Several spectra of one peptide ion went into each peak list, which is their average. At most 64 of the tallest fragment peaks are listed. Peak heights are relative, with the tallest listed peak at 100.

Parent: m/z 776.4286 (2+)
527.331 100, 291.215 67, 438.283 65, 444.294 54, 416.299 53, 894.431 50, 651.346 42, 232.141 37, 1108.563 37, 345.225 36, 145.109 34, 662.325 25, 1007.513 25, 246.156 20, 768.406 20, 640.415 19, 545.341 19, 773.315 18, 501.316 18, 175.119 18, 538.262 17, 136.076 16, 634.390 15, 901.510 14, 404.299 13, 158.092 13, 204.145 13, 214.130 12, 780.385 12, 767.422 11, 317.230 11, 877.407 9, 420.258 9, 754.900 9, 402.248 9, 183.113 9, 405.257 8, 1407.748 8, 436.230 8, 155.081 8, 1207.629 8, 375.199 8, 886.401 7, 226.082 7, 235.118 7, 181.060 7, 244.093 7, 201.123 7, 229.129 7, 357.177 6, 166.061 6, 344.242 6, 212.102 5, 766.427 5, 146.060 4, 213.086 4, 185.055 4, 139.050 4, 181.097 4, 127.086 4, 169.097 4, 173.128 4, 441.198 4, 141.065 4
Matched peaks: 175.119 is y1, 246.156 is y2, 375.199 is y3, 538.262 is y4, 651.346 is y5, 780.385 is y6, 894.431 is y7, 1007.513 is y8, 1108.563 is y9, 1207.629 is y10, 232.141 is b1, 345.225 is b2, 444.294 is b3, 545.341 is b4, 901.510 is b7, 158.092 is y1-NH3, 229.129 is y2-NH3, 877.407 is y7-NH3, 527.331 is b4-H2O, 640.415 is b5-H2O, 204.145 is a1, 317.230 is a2, 416.299 is a3, 767.422 is prec-H2O++, 173.128 is int. VT-CO, 183.113 is int. VT-H2O, 201.123 is int. VT, 226.082 is int. NE-H2O, 244.093 is int. NE, 357.177 is int. INE, 136.076 is immonium Y, 145.109 is cleaved tag
ID: [iTRAQ4plex]-SLVTINELYEAR (confidence 99%)
PTMs: an iTRAQ 4-plex tag on the N-terminus | Molecular formula: C66[13C]3H114N17[15N]O22 | Residues whose order the peaks leave open: none

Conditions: The sample was obtained from Plasmodium falciparum. For these spectra the fragmentation method was HCD.